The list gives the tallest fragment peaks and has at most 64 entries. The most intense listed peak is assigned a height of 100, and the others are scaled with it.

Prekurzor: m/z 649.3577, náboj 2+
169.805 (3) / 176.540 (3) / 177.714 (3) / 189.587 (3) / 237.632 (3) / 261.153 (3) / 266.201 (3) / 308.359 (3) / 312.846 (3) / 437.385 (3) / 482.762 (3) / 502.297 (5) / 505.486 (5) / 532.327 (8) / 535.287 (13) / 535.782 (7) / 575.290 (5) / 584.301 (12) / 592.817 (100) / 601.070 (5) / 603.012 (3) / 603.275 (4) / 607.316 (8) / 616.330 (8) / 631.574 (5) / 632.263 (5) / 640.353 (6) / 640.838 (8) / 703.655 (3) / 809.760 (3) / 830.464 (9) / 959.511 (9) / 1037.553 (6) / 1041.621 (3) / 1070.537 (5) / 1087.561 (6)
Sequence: IPQETLNQINK (0.99)
Chemical formula: C56H96N16O19; Calculated mass: 1296.7038 Da; Error: -2.2 ppm; Bonds covered: 7 of 10; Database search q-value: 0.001; Species: Homo sapiens; Neutral mass: 1296.701 Da; Residues whose order the peaks leave open: T5-L6, Q8-I9, N10-K11
Matched peaks: 261.153 y2, 502.297 y4, 535.287 y9-H2O²⁺, 535.782 y9-NH3²⁺, 584.301 y10-NH3²⁺, 592.817 y10²⁺, 616.330 y5, 640.353 parent-H2O²⁺, 640.838 parent-NH3²⁺, 830.464 y7, 959.511 y8, 1037.553 b9, 1070.537 y9-NH3, 1087.561 y9

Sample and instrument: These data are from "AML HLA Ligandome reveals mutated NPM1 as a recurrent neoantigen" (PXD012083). Sample source (organism): Homo sapiens. Conditions of this sample: material: peripheral blood mononuclear cells; clinical group: acute myeloid leukemia; extract: HLA-bound peptides (immunoprecipitation). Protease treatment was omitted before the peptides were measured. Precursors were fragmented using CID.